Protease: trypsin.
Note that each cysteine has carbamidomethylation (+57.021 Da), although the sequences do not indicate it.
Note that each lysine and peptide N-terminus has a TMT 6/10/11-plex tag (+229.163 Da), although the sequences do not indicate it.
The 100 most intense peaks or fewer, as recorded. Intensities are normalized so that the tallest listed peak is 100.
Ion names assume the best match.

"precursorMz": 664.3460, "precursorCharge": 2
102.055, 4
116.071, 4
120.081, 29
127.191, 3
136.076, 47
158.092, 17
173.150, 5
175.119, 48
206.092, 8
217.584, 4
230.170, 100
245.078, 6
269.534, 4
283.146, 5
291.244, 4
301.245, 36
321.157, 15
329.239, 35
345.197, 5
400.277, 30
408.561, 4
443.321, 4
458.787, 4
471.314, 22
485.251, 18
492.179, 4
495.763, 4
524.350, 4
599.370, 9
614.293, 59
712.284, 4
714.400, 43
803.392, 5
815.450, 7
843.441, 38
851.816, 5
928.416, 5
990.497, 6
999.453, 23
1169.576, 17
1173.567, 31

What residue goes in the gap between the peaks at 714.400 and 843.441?
The observed gap, 129.041, agrees with the residue mass of glutamate (E), 129.043.

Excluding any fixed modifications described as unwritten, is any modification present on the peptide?
No, none to report.

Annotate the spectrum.
175.119 -> y1+; 485.251 -> y3+; 614.293 -> y4+; 928.416 -> y7+; 999.453 -> y8+; 329.239 -> b1+; 400.277 -> b2+; 471.314 -> b3+; 599.370 -> b4+; 714.400 -> b5+; 843.441 -> b6+; 158.092 -> y1-NH3+; 321.157 -> y2-NH3+; 301.245 -> a1+; 443.321 -> a3+; 815.450 -> a6+; 245.078 -> int DE; 102.055 -> imm(E); 120.081 -> imm(F); 136.076 -> imm(Y); 230.170 -> intact tag

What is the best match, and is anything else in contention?
VAAQDEFYR 0.99

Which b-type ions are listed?
b1, b2, b3, b4, b5 and b6.

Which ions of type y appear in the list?
y1, y3, y4, y7 and y8.

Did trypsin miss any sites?
No, none.

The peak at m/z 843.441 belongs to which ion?
The signal at m/z 843.441 corresponds to b6+, namely the first 6 residues (VAAQDE), charge 1+.